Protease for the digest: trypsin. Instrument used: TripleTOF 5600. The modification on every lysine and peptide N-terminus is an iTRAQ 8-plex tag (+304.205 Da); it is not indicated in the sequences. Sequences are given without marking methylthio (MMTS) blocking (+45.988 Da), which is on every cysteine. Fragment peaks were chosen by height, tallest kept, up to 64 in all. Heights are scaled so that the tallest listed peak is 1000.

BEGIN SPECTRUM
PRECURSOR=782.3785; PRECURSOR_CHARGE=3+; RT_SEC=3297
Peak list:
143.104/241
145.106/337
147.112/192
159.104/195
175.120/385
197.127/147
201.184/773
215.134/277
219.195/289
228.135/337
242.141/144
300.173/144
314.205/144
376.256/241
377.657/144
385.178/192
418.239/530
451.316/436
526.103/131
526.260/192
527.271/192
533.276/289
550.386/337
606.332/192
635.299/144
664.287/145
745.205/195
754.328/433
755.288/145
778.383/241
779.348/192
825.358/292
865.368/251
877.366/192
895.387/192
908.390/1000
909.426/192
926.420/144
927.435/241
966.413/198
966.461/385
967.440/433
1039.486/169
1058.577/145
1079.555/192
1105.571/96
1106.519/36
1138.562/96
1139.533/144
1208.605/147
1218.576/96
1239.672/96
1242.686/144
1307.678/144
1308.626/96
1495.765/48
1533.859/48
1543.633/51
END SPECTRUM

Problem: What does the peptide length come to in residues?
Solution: Number of residues: 19.

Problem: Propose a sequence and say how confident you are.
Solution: ACNDATLVQITSNMDSVGR
Posterior probability: 0.99
Also possible: none

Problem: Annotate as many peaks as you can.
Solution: y1 175.120, y4 418.239, y5 533.276, y8 865.368, y9 966.413, b1 376.256, b4 754.328, b5 825.358, b7 1039.486, b8 1138.562, b6-H2O 908.390